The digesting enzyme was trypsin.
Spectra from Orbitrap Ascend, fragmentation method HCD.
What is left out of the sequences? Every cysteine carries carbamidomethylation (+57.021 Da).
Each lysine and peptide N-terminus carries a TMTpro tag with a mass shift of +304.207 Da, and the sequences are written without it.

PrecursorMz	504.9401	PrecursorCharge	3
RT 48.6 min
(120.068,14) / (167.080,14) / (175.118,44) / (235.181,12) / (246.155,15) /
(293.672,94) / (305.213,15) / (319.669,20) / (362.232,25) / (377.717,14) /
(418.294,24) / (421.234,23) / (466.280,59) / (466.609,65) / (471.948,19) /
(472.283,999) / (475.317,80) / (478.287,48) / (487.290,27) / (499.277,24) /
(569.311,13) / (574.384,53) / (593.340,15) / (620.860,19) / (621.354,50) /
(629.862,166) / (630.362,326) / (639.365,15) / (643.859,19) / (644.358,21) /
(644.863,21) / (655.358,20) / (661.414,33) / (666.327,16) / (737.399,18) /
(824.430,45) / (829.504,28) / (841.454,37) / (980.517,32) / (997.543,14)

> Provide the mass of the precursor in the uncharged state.
Result 1511.798 Da; calc: (m/z − 1.00728) × 3.

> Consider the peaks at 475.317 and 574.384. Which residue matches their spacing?
Observed 99.067, residue mass 99.068, matched to valine (V).

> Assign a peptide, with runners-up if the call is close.
- LGVSVS(ph)PSRAR [99%]

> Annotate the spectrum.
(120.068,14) [none] / (167.080,14) [none] / (175.118,44) [y1] / (235.181,12) [none] / (246.155,15) [y2] /
(293.672,94) [y5 2+] / (305.213,15) [whole tag] / (319.669,20) [none] / (362.232,25) [none] / (377.717,14) [y7-H3PO4 2+] /
(418.294,24) [b1] / (421.234,23) [y8-H3PO4 2+] / (466.280,59) [none] / (466.609,65) [none] / (471.948,19) [none] /
(472.283,999) [prec-H3PO4 3+] / (475.317,80) [b2] / (478.287,48) [none] / (487.290,27) [none] / (499.277,24) [y10-H3PO4 2+] /
(569.311,13) [y5-NH3] / (574.384,53) [b3] / (593.340,15) [none] / (620.860,19) [b10-H3PO4 2+] / (621.354,50) [none] /
(629.862,166) [none] / (630.362,326) [none] / (639.365,15) [none] / (643.859,19) [none] / (644.358,21) [none] /
(644.863,21) [none] / (655.358,20) [y6-H3PO4] / (661.414,33) [b4] / (666.327,16) [none] / (737.399,18) [none] /
(824.430,45) [none] / (829.504,28) [b6-H3PO4] / (841.454,37) [y8-H3PO4] / (980.517,32) [none] / (997.543,14) [y10-H3PO4]

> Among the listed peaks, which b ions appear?
b1, b2, b3 and b4.

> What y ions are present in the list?
y1, y2 and y5.

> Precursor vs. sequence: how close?
Theory gives m/z 504.9455; the error is then -10.6 ppm.

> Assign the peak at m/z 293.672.
The annotation at m/z 293.672 is y5 2+, which stands for the last 5 residues (PSRAR), charge 2+.